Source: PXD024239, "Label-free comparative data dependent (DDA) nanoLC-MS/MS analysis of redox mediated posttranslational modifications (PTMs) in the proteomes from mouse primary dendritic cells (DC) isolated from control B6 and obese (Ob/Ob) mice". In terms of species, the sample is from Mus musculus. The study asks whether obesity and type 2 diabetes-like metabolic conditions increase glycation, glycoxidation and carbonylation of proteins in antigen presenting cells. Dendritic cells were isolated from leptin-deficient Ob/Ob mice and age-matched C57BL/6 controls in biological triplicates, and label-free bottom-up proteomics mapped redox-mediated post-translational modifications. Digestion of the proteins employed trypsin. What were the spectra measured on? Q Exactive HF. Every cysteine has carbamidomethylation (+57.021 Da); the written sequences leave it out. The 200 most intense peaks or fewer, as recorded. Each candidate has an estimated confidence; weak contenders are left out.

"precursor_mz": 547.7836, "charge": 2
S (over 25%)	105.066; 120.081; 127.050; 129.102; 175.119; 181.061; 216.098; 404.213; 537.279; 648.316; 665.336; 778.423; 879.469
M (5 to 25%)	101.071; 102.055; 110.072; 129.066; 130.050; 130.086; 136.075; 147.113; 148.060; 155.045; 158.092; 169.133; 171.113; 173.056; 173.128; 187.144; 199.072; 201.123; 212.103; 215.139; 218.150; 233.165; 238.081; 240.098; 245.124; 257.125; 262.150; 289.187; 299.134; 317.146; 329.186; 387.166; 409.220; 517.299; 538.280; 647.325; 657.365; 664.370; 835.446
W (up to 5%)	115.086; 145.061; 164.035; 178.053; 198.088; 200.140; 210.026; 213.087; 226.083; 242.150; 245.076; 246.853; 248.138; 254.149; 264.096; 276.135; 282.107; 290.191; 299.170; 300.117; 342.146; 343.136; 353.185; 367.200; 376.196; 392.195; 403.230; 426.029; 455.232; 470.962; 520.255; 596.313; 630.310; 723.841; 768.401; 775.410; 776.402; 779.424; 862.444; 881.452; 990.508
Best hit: SQTLQQFSR (almost certain, 99%)
Modified residues: none
Mass error: +0.9 ppm
Source protein: Spectrin alpha chain, non-erythrocytic 1 (Sptan1, P16546)
Organism: Mus musculus
Residues whose order the peaks leave open: S1-Q2
Ions assigned: imm(Q) (101.07); imm(F) (120.08); y1-NH3 (158.09); y1 (175.12); int TL-CO (187.14); b2-H2O (198.09); b2-NH3 (199.07); int TL (215.14); b2 (216.10); int LQ (242.15); y2-NH3 (245.12); int QF-CO (248.14); int QQ (257.13); y2 (262.15); int QF (276.14); b3-H2O (299.13); b3-NH3 (300.12); b3 (317.15); y3-NH3 (392.20); y3 (409.22); y4-NH3 (520.26); y4 (537.28); y4 iso1 (538.28); y5-H2O (647.33); y5-NH3 (648.32); y5 (665.34); y6 (778.42); y6 iso1 (779.42); y7-NH3 (862.44); y7 (879.47); y8-NH3 (990.51)